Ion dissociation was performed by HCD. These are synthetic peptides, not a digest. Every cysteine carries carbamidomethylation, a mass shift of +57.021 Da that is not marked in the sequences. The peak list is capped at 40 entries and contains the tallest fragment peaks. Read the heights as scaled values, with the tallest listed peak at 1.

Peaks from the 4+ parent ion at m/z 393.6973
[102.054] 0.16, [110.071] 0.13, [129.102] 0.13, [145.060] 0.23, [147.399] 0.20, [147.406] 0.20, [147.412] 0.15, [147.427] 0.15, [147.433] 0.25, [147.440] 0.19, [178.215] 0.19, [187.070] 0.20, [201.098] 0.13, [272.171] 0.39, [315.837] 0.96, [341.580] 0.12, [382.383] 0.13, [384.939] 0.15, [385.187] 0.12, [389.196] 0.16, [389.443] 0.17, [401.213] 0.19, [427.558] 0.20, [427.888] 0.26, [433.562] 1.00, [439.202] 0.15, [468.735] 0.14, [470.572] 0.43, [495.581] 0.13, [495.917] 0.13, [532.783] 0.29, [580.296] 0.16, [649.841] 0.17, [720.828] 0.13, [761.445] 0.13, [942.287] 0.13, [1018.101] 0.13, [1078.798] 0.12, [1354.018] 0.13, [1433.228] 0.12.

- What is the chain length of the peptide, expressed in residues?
  It has 15 residues.

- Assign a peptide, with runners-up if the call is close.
  SGEPHKAGEVGNHPR [firm, 99%]

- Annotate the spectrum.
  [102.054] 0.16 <E immonium>, [110.071] 0.13 <H immonium>, [129.102] 0.13 <?>, [145.060] 0.23 <b2>, [147.399] 0.20 <?>, [147.406] 0.20 <?>, [147.412] 0.15 <?>, [147.427] 0.15 <?>, [147.433] 0.25 <?>, [147.440] 0.19 <?>, [178.215] 0.19 <?>, [187.070] 0.20 <?>, [201.098] 0.13 <?>, [272.171] 0.39 <y2>, [315.837] 0.96 <?>, [341.580] 0.12 <?>, [382.383] 0.13 <?>, [384.939] 0.15 <?>, [385.187] 0.12 <?>, [389.196] 0.16 <p-H2O^4>, [389.443] 0.17 <p-NH3^4>, [401.213] 0.19 <y11^3>, [427.558] 0.20 <?>, [427.888] 0.26 <?>, [433.562] 1.00 <y12^3>, [439.202] 0.15 <?>, [468.735] 0.14 <y9^2>, [470.572] 0.43 <?>, [495.581] 0.13 <y14^3>, [495.917] 0.13 <y14^3+i>, [532.783] 0.29 <y10^2>, [580.296] 0.16 <y5>, [649.841] 0.17 <y12^2>, [720.828] 0.13 <?>, [761.445] 0.13 <?>, [942.287] 0.13 <?>, [1018.101] 0.13 <?>, [1078.798] 0.12 <?>, [1354.018] 0.13 <?>, [1433.228] 0.12 <?>.

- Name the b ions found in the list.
  b2.